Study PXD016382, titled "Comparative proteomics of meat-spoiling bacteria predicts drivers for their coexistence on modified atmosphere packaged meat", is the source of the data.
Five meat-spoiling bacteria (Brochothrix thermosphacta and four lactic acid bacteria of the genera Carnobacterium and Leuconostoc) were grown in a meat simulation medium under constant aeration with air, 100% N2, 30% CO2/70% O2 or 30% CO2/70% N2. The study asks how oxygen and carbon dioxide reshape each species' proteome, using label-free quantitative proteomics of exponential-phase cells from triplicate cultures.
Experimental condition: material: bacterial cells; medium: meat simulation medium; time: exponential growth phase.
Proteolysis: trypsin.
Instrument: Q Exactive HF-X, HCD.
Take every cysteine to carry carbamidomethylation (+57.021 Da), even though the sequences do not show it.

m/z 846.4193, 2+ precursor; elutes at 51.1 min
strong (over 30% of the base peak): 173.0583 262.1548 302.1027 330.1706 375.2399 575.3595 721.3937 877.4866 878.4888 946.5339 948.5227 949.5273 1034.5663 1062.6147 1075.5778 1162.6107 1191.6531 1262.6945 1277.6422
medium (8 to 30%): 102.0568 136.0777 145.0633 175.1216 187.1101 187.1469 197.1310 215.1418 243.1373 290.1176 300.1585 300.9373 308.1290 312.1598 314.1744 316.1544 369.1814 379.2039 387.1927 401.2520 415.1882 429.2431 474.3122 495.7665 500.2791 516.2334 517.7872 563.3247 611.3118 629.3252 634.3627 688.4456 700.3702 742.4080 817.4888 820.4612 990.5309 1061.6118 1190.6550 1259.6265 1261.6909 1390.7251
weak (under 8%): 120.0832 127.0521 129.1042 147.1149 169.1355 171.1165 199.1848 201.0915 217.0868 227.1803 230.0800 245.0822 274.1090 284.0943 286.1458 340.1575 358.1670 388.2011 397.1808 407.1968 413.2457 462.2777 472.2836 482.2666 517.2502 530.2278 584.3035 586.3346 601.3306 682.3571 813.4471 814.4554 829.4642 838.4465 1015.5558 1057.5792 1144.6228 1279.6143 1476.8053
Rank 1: GDELDSEEELTVLSR (confidence 0.99)
Matched intensity: 36% | Protein: GatB/YqeY domain-containing protein (yqeY, A0A1D2LUX2) | Neutral mass: 1690.824 Da
Labelled peaks: 102.06: imm(E), 145.06: a(2)+, 173.06: b(2)+, 175.12: y(1)+, 262.15: y(2)+, 274.11: a(3)+, 284.09: b(3)-H2O+, 302.10: b(3)+, 316.15: int. LDS, 340.16: int. DEL-H2O, 358.17: int. DEL, 375.24: y(3)+, 387.19: a(4)+, 397.18: b(4)-H2O+, 415.19: b(4)+, 474.31: y(4)+, 575.36: y(5)+, 688.45: y(6)+, 817.49: y(7)+, 946.53: y(8)+, 1075.58: y(9)+, 1162.61: y(10)+, 1259.63: y(11)-H2O+, 1277.64: y(11)+, 1390.73: y(12)+
Likely co-fragmented peptide: LTDVAELAGVSATTVSR (2+), giving 215.14: b(2)+, 330.17: b(3)+, 429.24: b(4)+, 500.28: b(5)+, 563.32: y(5)+, 629.33: b(6)+, 634.36: y(6)+, 721.39: y(7)+, 742.41: b(7)+, 813.45: b(8)+, 820.46: y(8)+, 877.49: y(9)+, 948.52: y(10)+, 1061.61: y(11)+, 1190.66: y(12)+, 1261.69: y(13)+